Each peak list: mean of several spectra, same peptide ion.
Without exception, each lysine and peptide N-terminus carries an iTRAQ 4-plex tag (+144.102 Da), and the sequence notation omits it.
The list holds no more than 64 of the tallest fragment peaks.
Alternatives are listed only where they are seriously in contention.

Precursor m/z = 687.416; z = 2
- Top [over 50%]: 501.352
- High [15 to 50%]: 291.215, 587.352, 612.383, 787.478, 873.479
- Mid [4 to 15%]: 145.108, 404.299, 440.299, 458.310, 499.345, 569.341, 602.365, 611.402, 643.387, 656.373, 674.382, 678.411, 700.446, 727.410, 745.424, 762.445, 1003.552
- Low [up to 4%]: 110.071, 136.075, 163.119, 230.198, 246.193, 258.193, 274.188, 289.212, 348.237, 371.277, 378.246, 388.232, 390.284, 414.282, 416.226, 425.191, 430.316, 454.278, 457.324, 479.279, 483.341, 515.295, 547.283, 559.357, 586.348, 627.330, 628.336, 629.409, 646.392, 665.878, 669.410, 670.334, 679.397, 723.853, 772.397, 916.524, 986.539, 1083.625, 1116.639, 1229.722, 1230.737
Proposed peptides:
1. LLSESAQPLK, probability 99%
Modifications: only the fixed ones; Chemical formula: C56[13C]6H108N14[15N]2O18; Calculated mass: 1372.8170 Da; Intensity explained: 80%; Bonds covered: 9 of 9
Fragment annotation: 291.215 is y1 | 404.299 is y2 | 501.352 is y3 | 629.409 is y4 | 700.446 is y5 | 787.478 is y6 | 916.524 is y7 | 1003.552 is y8 | 1116.639 is y9 | 258.193 is b1 | 371.277 is b2 | 458.310 is b3 | 587.352 is b4 | 674.382 is b5 | 745.424 is b6 | 873.479 is b7 | 1083.625 is b9 | 274.188 is y1-NH3 | 483.341 is y3-H2O | 611.402 is y4-H2O | 612.383 is y4-NH3 | 440.299 is b3-H2O | 569.341 is b4-H2O | 656.373 is b5-H2O | 727.410 is b6-H2O | 230.198 is a1 | 430.316 is a3 | 559.357 is a4 | 646.392 is a5 | 678.411 is precursor-H2O 2+ | 145.108 is cleaved tag

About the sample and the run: Taxonomy: Plasmodium falciparum. These are HCD spectra.